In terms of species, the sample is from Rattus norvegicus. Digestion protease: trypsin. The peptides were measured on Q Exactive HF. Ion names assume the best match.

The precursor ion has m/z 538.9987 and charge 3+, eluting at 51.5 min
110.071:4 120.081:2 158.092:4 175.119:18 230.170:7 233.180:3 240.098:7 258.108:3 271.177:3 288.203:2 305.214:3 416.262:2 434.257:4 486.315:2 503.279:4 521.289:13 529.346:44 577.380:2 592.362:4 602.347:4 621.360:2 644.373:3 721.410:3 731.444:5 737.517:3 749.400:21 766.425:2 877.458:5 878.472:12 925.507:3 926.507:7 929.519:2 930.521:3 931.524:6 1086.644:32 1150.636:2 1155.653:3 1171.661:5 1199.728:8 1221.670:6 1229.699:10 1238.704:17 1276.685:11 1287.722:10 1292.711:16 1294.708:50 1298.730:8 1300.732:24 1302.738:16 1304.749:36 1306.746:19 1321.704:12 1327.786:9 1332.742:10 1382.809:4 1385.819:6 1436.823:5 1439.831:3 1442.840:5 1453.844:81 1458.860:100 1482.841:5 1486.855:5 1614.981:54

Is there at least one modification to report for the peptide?
Yes: a TMTpro tag on the N-terminus and a TMTpro tag on K1.

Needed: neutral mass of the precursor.
Taking the proton mass 1.00728 off the m/z and then multiplying by 3 gives 1613.974 Da.

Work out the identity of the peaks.
120.08: F immonium
158.09: y1-NH3
175.12: y1
271.18: y2-NH3
288.20: y2
305.21: tag ion
416.26: y3
486.32: b3²⁺
529.35: y4
644.37: y5
737.52: b1
878.47: y7
1086.64: b4
1199.73: b5
1327.79: b6
1614.98: parent

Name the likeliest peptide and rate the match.
- (tmtpro)-K(tmtpro)FSDIQIR: high, 99%

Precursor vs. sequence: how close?
Error -0.5 ppm vs. calculated m/z 538.9990.